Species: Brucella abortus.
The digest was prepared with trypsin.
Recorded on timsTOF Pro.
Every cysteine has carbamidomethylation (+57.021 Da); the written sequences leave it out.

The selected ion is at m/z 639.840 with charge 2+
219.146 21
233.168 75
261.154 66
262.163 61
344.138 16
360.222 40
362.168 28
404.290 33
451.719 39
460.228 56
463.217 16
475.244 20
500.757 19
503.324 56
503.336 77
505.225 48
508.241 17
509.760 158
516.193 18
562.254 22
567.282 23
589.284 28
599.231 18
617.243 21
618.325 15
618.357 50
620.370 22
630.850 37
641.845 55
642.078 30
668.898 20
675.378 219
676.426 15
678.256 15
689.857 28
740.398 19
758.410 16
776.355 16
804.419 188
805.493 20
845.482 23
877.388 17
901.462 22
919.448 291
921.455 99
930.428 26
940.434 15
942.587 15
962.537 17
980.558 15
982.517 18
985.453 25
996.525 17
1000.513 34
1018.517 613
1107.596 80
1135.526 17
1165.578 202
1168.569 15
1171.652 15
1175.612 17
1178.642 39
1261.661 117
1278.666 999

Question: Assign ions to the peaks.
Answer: 233.168 = a2, 360.222 = b3, 451.719 = y8-NH3^2, 460.228 = y8^2, 500.757 = y9-H2O^2, 503.336 = y4, 509.760 = y9^2, 618.357 = y5, 675.378 = y6, 776.355 = b7, 804.419 = y7, 877.388 = b8, 919.448 = y8, 1000.513 = y9-H2O, 1018.517 = y9, 1165.578 = y10, 1278.666 = prec

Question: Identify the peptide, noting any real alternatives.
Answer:
1. LFVDEGDTVKR (prob. 0.99)

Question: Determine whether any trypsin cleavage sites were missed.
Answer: Missed cleavages: 1; C-terminal to K10.

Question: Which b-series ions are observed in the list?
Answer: b3, b7 and b8.

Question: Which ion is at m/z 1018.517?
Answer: Peak at m/z 1018.517, assigned y9: the last 9 residues (VDEGDTVKR), charge 1+.

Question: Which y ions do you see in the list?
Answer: y4, y5, y6, y7, y8, y9 and y10.